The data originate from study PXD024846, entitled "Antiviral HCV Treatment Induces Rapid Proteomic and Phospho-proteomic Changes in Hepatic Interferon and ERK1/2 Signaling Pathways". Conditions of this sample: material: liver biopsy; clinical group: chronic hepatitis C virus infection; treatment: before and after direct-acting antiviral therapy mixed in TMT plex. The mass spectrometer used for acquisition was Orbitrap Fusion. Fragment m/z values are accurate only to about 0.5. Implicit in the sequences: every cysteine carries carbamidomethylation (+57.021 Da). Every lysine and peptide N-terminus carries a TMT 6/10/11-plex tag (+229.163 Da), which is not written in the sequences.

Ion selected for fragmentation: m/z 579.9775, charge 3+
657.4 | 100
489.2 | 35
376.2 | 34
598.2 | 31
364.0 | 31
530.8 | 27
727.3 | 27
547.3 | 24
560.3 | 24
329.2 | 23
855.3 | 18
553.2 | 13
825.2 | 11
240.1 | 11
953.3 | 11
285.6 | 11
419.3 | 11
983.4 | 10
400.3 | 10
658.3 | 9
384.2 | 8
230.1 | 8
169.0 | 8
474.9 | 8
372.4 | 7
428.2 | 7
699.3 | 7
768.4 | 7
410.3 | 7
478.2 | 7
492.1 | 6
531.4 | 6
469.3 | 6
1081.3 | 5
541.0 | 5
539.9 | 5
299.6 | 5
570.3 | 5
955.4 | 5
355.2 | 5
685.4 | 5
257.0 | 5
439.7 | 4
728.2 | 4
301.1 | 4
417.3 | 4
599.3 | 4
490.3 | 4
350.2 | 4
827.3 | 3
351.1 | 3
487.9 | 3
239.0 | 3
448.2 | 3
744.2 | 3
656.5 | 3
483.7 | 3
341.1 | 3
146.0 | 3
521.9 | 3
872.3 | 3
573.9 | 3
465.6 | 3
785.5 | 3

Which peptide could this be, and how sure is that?
AVS[Phospho]EEQQPALK
How sure: very strong

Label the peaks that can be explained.
301.1: b1; 329.2: y4^2+; 364.0: b5-98^2+; 376.2: y1; 400.3: b2; 428.2: b6-98^2+; 489.2: y2; 490.3: y2 M+1; 492.1: b7-98^2+; 521.9: y7^2+; 547.3: p-98^3+; 560.3: y3; 598.2: b4-98; 599.3: b4-98 M+1; 657.4: y4; 658.3: y4 M+1; 727.3: b5-98; 728.2: b5-98 M+1; 768.4: y5-17; 785.5: y5; 825.2: b5; 855.3: b6-98; 953.3: b6; 983.4: b7-98

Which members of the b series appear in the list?
b1, b2, b5 and b6.

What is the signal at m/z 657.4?
It is y4 at m/z 657.4: the last 4 residues (PALK), charge 1+.

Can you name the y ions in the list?
y1, y2, y3, y4, y5 and y7.